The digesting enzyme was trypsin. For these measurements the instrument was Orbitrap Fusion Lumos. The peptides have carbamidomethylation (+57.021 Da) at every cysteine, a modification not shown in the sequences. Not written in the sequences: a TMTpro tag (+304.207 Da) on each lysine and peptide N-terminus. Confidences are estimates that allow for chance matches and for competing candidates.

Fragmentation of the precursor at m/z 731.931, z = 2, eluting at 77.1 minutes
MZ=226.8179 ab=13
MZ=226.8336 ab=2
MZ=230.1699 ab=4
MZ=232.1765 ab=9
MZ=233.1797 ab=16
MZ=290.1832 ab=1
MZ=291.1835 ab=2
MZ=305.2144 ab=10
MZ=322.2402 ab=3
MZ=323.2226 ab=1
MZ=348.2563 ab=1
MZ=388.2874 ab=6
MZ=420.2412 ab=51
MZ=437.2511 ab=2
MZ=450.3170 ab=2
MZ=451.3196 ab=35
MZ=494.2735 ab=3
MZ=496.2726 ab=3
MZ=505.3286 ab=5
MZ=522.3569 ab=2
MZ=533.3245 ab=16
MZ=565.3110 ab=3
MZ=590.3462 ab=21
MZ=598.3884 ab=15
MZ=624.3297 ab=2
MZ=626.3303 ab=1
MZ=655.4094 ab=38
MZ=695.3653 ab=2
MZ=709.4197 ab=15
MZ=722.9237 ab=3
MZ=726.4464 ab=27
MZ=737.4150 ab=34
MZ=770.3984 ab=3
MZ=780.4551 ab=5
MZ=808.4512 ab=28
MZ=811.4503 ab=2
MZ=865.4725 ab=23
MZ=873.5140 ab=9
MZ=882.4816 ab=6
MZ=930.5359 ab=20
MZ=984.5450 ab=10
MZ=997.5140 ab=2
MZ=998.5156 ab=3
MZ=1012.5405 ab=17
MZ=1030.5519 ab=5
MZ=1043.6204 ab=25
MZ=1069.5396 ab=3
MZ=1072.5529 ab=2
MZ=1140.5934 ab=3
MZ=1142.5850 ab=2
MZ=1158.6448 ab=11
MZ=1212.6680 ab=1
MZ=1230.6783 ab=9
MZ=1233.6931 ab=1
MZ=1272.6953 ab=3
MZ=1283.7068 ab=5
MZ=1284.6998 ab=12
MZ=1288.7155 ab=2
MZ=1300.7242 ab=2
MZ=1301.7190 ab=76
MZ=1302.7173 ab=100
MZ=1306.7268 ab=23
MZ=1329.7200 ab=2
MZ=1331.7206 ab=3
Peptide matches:
#1 DLGFAGFK | secure, 99%
Molecular formula: C57[13C]14H109N11[15N]4O17 | Monoisotopic mass: 1461.8477 Da | Intensity explained: 53% | Bond coverage: 7 of 7 | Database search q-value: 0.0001 | Order not shown by the fragments: none
Peak identities:
MZ=226.8179 ab=13 ion=unassigned
MZ=226.8336 ab=2 ion=unassigned
MZ=230.1699 ab=4 ion=unassigned
MZ=232.1765 ab=9 ion=unassigned
MZ=233.1797 ab=16 ion=unassigned
MZ=290.1832 ab=1 ion=unassigned
MZ=291.1835 ab=2 ion=unassigned
MZ=305.2144 ab=10 ion=whole tag
MZ=322.2402 ab=3 ion=unassigned
MZ=323.2226 ab=1 ion=unassigned
MZ=348.2563 ab=1 ion=unassigned
MZ=388.2874 ab=6 ion=unassigned
MZ=420.2412 ab=51 ion=b1
MZ=437.2511 ab=2 ion=unassigned
MZ=450.3170 ab=2 ion=unassigned
MZ=451.3196 ab=35 ion=y1
MZ=494.2735 ab=3 ion=unassigned
MZ=496.2726 ab=3 ion=unassigned
MZ=505.3286 ab=5 ion=a2
MZ=522.3569 ab=2 ion=unassigned
MZ=533.3245 ab=16 ion=b2
MZ=565.3110 ab=3 ion=unassigned
MZ=590.3462 ab=21 ion=b3
MZ=598.3884 ab=15 ion=y2
MZ=624.3297 ab=2 ion=unassigned
MZ=626.3303 ab=1 ion=unassigned
MZ=655.4094 ab=38 ion=y3
MZ=695.3653 ab=2 ion=unassigned
MZ=709.4197 ab=15 ion=y4-NH3
MZ=722.9237 ab=3 ion=precursor-H2O++
MZ=726.4464 ab=27 ion=y4
MZ=737.4150 ab=34 ion=b4
MZ=770.3984 ab=3 ion=unassigned
MZ=780.4551 ab=5 ion=a5
MZ=808.4512 ab=28 ion=b5
MZ=811.4503 ab=2 ion=unassigned
MZ=865.4725 ab=23 ion=b6
MZ=873.5140 ab=9 ion=y5
MZ=882.4816 ab=6 ion=unassigned
MZ=930.5359 ab=20 ion=y6
MZ=984.5450 ab=10 ion=a7
MZ=997.5140 ab=2 ion=unassigned
MZ=998.5156 ab=3 ion=unassigned
MZ=1012.5405 ab=17 ion=b7
MZ=1030.5519 ab=5 ion=unassigned
MZ=1043.6204 ab=25 ion=y7
MZ=1069.5396 ab=3 ion=unassigned
MZ=1072.5529 ab=2 ion=unassigned
MZ=1140.5934 ab=3 ion=unassigned
MZ=1142.5850 ab=2 ion=unassigned
MZ=1158.6448 ab=11 ion=unassigned
MZ=1212.6680 ab=1 ion=unassigned
MZ=1230.6783 ab=9 ion=unassigned
MZ=1233.6931 ab=1 ion=unassigned
MZ=1272.6953 ab=3 ion=unassigned
MZ=1283.7068 ab=5 ion=unassigned
MZ=1284.6998 ab=12 ion=unassigned
MZ=1288.7155 ab=2 ion=unassigned
MZ=1300.7242 ab=2 ion=unassigned
MZ=1301.7190 ab=76 ion=unassigned
MZ=1302.7173 ab=100 ion=unassigned
MZ=1306.7268 ab=23 ion=unassigned
MZ=1329.7200 ab=2 ion=unassigned
MZ=1331.7206 ab=3 ion=unassigned